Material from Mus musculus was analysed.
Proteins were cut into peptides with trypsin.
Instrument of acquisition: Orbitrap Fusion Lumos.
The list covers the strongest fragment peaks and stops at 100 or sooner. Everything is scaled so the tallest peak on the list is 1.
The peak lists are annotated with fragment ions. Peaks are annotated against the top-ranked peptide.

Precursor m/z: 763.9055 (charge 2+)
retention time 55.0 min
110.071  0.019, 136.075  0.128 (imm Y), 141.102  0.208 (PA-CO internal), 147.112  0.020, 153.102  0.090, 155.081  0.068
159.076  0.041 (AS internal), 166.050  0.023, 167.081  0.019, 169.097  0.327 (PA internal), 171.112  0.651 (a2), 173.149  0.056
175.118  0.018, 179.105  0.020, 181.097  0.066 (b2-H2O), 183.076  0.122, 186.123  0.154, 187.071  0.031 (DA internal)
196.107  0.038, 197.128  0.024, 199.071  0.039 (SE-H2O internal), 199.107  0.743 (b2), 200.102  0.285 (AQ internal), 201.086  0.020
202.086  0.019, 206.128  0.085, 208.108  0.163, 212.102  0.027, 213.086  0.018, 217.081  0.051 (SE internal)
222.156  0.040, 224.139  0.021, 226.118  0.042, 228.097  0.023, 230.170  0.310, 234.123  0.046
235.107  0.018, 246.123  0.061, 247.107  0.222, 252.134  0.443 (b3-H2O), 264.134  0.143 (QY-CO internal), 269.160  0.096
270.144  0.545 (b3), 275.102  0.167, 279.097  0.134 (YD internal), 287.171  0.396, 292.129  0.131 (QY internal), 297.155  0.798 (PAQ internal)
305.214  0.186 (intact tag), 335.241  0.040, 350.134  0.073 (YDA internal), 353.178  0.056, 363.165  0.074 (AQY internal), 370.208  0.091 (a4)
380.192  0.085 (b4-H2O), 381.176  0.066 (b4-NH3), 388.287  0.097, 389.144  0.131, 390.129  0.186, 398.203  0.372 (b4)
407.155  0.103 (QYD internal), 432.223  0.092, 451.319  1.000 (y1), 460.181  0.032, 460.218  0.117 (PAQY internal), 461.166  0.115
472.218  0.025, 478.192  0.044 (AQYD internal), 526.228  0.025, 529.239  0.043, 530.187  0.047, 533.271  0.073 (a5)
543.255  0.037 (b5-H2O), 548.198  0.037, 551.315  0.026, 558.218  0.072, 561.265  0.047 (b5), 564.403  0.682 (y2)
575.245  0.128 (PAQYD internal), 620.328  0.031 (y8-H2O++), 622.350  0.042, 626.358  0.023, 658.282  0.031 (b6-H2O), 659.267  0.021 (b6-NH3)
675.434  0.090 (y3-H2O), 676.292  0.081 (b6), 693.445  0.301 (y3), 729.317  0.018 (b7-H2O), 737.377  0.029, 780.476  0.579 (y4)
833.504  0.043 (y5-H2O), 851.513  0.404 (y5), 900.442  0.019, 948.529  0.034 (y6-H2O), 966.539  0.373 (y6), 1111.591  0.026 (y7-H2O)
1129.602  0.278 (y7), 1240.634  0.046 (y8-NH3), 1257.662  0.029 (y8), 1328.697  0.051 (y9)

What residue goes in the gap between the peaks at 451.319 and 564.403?
The difference is 113.084, which corresponds to leucine or isoleucine (L/I), residue mass 113.084.

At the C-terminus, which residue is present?
That is lysine (K).

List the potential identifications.
TPAQYDASELK(tmtpro)
ID confidence: 99%
Also possible: none close

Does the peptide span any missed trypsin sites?
None present.